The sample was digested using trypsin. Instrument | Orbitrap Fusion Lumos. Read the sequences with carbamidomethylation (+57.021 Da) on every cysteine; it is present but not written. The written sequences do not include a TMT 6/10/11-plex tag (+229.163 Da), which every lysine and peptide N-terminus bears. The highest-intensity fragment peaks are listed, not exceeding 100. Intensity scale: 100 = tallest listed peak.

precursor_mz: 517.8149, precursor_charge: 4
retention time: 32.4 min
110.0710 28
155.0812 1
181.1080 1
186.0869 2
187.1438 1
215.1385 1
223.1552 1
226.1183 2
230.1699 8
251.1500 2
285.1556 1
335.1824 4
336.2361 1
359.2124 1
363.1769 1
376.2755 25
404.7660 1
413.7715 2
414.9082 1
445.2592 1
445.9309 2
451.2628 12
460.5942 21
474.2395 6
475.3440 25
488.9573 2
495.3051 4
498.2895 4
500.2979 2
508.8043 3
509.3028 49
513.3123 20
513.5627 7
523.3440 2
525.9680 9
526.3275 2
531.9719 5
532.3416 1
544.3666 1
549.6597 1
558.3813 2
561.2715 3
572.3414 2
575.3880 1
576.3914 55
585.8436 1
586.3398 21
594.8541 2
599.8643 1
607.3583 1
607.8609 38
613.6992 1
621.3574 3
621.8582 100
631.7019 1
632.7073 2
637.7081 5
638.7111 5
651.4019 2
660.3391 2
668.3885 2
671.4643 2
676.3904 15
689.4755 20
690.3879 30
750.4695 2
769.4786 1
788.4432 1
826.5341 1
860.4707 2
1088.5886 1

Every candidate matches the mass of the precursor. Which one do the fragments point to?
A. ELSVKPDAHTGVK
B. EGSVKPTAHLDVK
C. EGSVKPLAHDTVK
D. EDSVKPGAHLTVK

D

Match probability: 99%
Peak annotations: 110.0710 imm. H, 155.0812 int PG, 187.1438 int LT-CO, 215.1385 int LT, 223.1552 int HL-CO, 226.1183 int PGA, 230.1699 cleaved tag, 251.1500 int HL, 336.2361 y4-H2O++, 359.2124 b1, 363.1769 int PGAH, 376.2755 y1, 404.7660 y5-H2O++, 413.7715 y5++, 451.2628 int HLTV, 460.5942 b9+++, 474.2395 b2, 475.3440 y2, 498.2895 b10+++, 500.2979 b5-H2O++, 509.3028 b5++, 513.3123 parent-H2O++++, 513.5627 parent-NH3++++, 526.3275 y8++, 531.9719 b11+++, 532.3416 y11+++, 544.3666 int SVK, 558.3813 y3-H2O, 561.2715 b3, 576.3914 y3, 586.3398 b7++, 621.8582 b8++, 660.3391 b4, 671.4643 y4-H2O, 689.4755 y4, 690.3879 b9++, 788.4432 b11-H2O++, 826.5341 y5